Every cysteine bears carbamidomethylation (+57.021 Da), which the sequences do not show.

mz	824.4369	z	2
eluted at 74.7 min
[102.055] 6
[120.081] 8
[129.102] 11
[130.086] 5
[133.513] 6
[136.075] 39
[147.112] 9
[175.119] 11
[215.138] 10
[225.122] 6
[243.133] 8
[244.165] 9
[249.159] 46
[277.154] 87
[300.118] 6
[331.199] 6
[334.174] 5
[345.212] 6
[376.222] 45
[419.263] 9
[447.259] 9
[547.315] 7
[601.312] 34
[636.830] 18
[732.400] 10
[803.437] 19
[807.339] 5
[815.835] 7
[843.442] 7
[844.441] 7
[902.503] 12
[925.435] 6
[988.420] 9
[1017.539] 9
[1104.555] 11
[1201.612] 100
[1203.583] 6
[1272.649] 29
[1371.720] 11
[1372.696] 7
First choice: YLVAPSDVANASVVSR, 99%
Modified residues: none
Calculated monoisotopic mass: 1646.8628 Da
Mass error: -2.1 ppm
Intensity explained: 78%
Cleavages seen: 10 of 15
Order not shown by the fragments: Y1-L2, N10-A11, S12-S15
Annotation:
[102.055] 6 [?]
[120.081] 8 [?]
[129.102] 11 [?]
[130.086] 5 [?]
[133.513] 6 [?]
[136.075] 39 [Imm-Y]
[147.112] 9 [?]
[175.119] 11 [y1]
[215.138] 10 [?]
[225.122] 6 [?]
[243.133] 8 [?]
[244.165] 9 [?]
[249.159] 46 [a2]
[277.154] 87 [b2]
[300.118] 6 [internal PSD]
[331.199] 6 [?]
[334.174] 5 [?]
[345.212] 6 [?]
[376.222] 45 [b3]
[419.263] 9 [a4]
[447.259] 9 [b4]
[547.315] 7 [y5]
[601.312] 34 [y12^2]
[636.830] 18 [y13^2]
[732.400] 10 [y7]
[803.437] 19 [y8]
[807.339] 5 [?]
[815.835] 7 [?]
[843.442] 7 [?]
[844.441] 7 [?]
[902.503] 12 [y9]
[925.435] 6 [?]
[988.420] 9 [?]
[1017.539] 9 [y10]
[1104.555] 11 [y11]
[1201.612] 100 [y12]
[1203.583] 6 [?]
[1272.649] 29 [y13]
[1371.720] 11 [y14]
[1372.696] 7 [?]

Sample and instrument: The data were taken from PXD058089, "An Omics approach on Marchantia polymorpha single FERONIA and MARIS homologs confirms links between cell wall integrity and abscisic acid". Species sampled: Marchantia polymorpha. Recorded for this sample: run type: fraction series; material: thallus with rhizoids; pooled conditions: Tak-1, Tak-2, Mpfer-1, Mpmri-1; extract: strong cation exchange fractionation; fraction: SCX fraction 6. Proteolysis: trypsin. Mass spectrometer Q Exactive Plus, fragmentation HCD.